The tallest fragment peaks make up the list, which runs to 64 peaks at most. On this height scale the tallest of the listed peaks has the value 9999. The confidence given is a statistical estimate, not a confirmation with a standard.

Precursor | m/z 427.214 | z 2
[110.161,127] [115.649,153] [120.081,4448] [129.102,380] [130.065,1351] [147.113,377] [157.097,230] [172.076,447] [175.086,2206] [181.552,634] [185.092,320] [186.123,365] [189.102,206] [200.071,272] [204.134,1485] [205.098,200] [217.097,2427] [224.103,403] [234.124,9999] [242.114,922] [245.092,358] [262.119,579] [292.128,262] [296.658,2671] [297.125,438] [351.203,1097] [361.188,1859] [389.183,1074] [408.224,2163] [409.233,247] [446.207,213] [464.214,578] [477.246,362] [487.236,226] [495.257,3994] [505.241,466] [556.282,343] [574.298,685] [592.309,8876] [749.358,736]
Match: NFPSGFGK - 0.99
Mods: none
Monoisotopic mass: 852.4130 Da
Bond coverage: 6 of 7
Observed mass: 852.413 Da
Matched peaks:
* 120.08 = immonium F
* 129.10 = y1-H2O
* 147.11 = y1
* 157.10 = PS-CO internal
* 185.09 = PS internal
* 186.12 = y2-H2O
* 204.13 = y2
* 205.10 = GF internal
* 224.10 = PSG-H2O internal
* 234.12 = a2
* 242.11 = PSG internal
* 245.09 = b2-NH3
* 262.12 = b2
* 292.13 = SGF internal
* 296.66 = y6++
* 351.20 = y3
* 361.19 = y7-H2O++
* 389.18 = FPSG internal
* 408.22 = y4
* 446.21 = b4
* 477.25 = y5-H2O
* 495.26 = y5
* 574.30 = y6-H2O
* 592.31 = y6

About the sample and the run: Sample from Lepeophtheirus salmonis. Proteins were cut into peptides with trypsin. Recorded with HCD fragmentation (instrument: Orbitrap Eclipse).